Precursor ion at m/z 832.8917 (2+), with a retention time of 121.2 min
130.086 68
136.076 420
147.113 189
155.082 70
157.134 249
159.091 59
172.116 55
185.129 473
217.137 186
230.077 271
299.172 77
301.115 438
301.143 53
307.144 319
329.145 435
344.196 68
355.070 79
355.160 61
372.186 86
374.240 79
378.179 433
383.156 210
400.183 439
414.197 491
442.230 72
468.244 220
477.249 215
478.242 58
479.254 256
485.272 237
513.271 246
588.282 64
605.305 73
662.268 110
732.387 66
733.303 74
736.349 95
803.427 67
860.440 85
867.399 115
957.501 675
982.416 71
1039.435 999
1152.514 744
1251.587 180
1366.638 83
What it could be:
- IANDVIGDMMQVAC[Carbamidomethyl]K | 99%
Modifications: carbamidomethylation on C14 | Error: -2.6 ppm | Intensity explained: 70% | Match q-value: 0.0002 | Measured neutral mass: 1663.769 Da
Identified fragments: 130.086 [y1-NH3], 147.113 [y1], 157.134 [a2], 185.129 [b2], 230.077 [int ND], 299.172 [b3], 301.115 [int AND], 307.144 [y2], 329.145 [int NDV], 378.179 [y3], 400.183 [int ANDV], 414.197 [b4], 442.230 [int NDVI], 477.249 [y4], 485.272 [a5], 513.271 [b5], 588.282 [y5-NH3], 605.305 [y5], 736.349 [y6], 867.399 [y7], 982.416 [y8], 1039.435 [y9], 1152.514 [y10], 1251.587 [y11], 1366.638 [y12]

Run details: Species: Caenorhabditis elegans. Sample conditions: material: whole animals, neuronal proteins labelled by TurboID; genotype: pkc-1(nj3) loss of function; pan-neuronal TurboID; time: young adult; extract: streptavidin-enriched proteins, total peptides. Digestion of the proteins employed trypsin. Tandem mass spectra were obtained on Q Exactive HF by means of HCD fragmentation.